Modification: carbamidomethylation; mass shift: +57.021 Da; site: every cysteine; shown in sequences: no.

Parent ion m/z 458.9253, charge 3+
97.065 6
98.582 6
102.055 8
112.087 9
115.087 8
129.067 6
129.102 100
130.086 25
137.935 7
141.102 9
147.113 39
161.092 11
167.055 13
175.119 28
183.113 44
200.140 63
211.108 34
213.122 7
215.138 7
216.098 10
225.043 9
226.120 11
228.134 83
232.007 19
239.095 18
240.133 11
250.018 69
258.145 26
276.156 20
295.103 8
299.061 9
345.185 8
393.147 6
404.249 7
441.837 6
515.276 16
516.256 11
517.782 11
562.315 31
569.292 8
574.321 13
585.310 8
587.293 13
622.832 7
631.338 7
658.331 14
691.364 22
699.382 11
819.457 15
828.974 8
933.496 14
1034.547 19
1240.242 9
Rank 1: LNLTNKEGTKEK
Chance of being right: 99%
Competing matches: -
Theoretical neutral mass: 1373.7514 Da
Precursor error: +1.9 ppm
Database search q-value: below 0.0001
Protein: 30s ribosomal protein S17-like protein (LtaPh_3538600, A0A640KTH7)
Location: 198-209
Organism: Leishmania tarentolae
Order taken from the database: G8-T9
Assignments:
y1: 147.113
y2: 276.156
y3: 404.249
y5: 562.315
y6: 691.364
y7: 819.457
y8: 933.496
y9: 1034.547
y9^2+: 517.782
y10^2+: 574.321
y11^2+: 631.338
b2: 228.134
y1-H2O: 129.102
y1-NH3: 130.086
y2-H2O: 258.145
y11-NH3^2+: 622.832
b2-NH3: 211.108
a2: 200.140
internal LT: 215.138
internal TN: 216.098
imm. E: 102.055

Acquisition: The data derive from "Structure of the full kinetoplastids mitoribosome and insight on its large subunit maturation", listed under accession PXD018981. The study's record names Leishmania tarentolae and Trypanosoma cruzi cruzi. For digestion, trypsin was used. The mass spectrometer was Q Exactive.